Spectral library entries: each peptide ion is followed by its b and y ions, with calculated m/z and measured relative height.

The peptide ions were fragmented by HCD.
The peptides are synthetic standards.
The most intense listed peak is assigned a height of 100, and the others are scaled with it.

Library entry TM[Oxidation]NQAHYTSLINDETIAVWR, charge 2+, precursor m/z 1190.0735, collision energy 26
	175.119;27 y1+
	361.198;73 y2+
	460.267;18 y3+
	491.192;27 b4+
	531.304;64 y4+
	562.229;27 b5+
	699.288;55 b6+
	745.436;18 y6+
	862.351;100 b7+
	874.478;100 y7+
	909.463;27 y15++
	963.399;55 b8+
	1066.032;73 y18++
	1103.548;64 y9+
	1163.515;18 b10+
	1216.632;64 y10+
	1276.599;45 b11+
	1329.716;18 y11+
	1416.748;27 y12+
	1505.669;18 b13+
	1517.796;91 y13+

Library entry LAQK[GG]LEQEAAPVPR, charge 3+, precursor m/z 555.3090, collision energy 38
	175.119;6 y1+
	185.128;13 b2+
	234.650;15 y4++
	270.169;1 y5++
	272.172;30 y2+
	313.187;5 b3+
	371.240;5 y3+
	468.293;100 y4+
	539.330;39 y5+
	555.325;9 b4+
	610.367;41 y6+
	668.409;4 b5+
	739.410;23 y7+
	797.452;4 b6+
	867.468;10 y8+
	925.510;2 b7+
	996.511;10 y9+
	1109.595;7 y10+
	1351.733;2 y11+

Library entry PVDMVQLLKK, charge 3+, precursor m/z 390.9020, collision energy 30
	147.113;18 y1+
	197.128;20 b2+
	275.208;30 y2+
	312.155;100 b3+
	388.292;25 y3+
	443.196;61 b4+
	487.789;10 y8++
	501.376;34 y4+
	542.264;19 b5+
	629.434;23 y5+
	728.503;19 y6+
	974.570;7 y8+

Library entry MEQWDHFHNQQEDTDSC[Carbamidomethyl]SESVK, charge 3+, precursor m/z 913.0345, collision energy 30
	147.113;38 y1+
	261.090;46 b2+
	333.213;38 y3+
	389.149;54 b3+
	549.288;23 y5+
	556.224;23 b8++
	613.246;54 b9++
	677.275;77 b10++
	709.319;8 y6+
	741.304;62 b11++
	796.351;85 y7+
	805.826;54 b12++
	827.314;23 b6+
	863.339;69 b13++
	882.360;8 y15++
	911.378;46 y8+
	955.895;31 y16++
	971.376;46 b15++
	1012.425;62 y9+
	1024.424;62 y17++
	1081.938;54 y18++
	1111.441;46 b8+
	1127.452;77 y10+
	1174.977;100 y19++
	1256.495;62 y11+
	1384.553;15 y12+

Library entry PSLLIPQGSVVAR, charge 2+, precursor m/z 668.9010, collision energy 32
	175.119;2 y1+
	185.092;8 b2+
	298.176;33 b3+
	407.233;4 y8++
	411.260;44 b4+
	524.344;8 b5+
	588.346;2 y6+
	716.405;2 y7+
	813.458;100 y8+
	926.542;12 y9+
	1039.626;5 y10+
	1152.710;2 y11+
	1239.742;1 y12+

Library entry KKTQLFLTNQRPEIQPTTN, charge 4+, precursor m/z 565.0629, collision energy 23
	129.102;3 b2++
	133.061;100 y1+
	234.108;67 y2+
	257.197;1 b2+
	300.197;2 b5++
	335.156;2 y3+
	373.732;8 b6++
	430.274;10 b7++
	432.209;33 y4+
	453.602;1 b11+++
	480.797;4 b8++
	486.303;1 b4+
	528.967;6 b13+++
	537.819;2 b9++
	566.661;16 b14+++
	599.388;4 b5+
	601.848;2 b10++
	609.348;76 b15+++
	641.699;6 b16+++
	675.381;25 b17+++
	679.899;7 b11++
	709.064;4 b18+++
	746.456;4 b6+
	792.946;10 b13++
	849.489;43 b14++
	859.540;3 b7+
	913.518;98 b15++
	1012.568;3 b17++

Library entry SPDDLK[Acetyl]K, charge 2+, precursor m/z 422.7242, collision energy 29
	147.113;2 y1+
	185.092;15 b2+
	300.119;3 b3+
	317.218;15 y2+
	379.208;100 y6++
	415.146;4 b4+
	430.302;15 y3+
	545.329;16 y4+
	660.356;44 y5+
	757.409;6 y6+

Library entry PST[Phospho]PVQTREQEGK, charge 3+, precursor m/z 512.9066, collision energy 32
	147.113;4 y1+
	185.092;6 b2+
	204.134;18 y2+
	333.177;2 y3+
	366.106;17 b3+
	424.217;3 y7++
	461.235;1 y4+
	488.246;9 y8++
	537.781;15 y9++
	562.227;2 b5+
	586.307;100 y10++
	590.278;1 y5+
	602.772;1 b10++
	667.293;4 b11++
	720.330;8 y12++
	847.427;5 y7+
	975.485;8 y8+
	1074.554;4 y9+
	1171.607;1 y10+

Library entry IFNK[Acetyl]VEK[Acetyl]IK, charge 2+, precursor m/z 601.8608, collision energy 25
	147.113;19 y1+
	260.197;10 y2+
	261.160;42 b2+
	375.203;10 b3+
	414.763;3 y6++
	430.302;15 y3+
	471.785;63 y7++
	545.308;93 b4+
	559.345;44 y4+
	644.377;11 b5+
	658.413;57 y5+
	773.419;4 b6+
	828.519;28 y6+
	942.562;100 y7+
	1056.609;7 b8+
	1089.630;17 y8+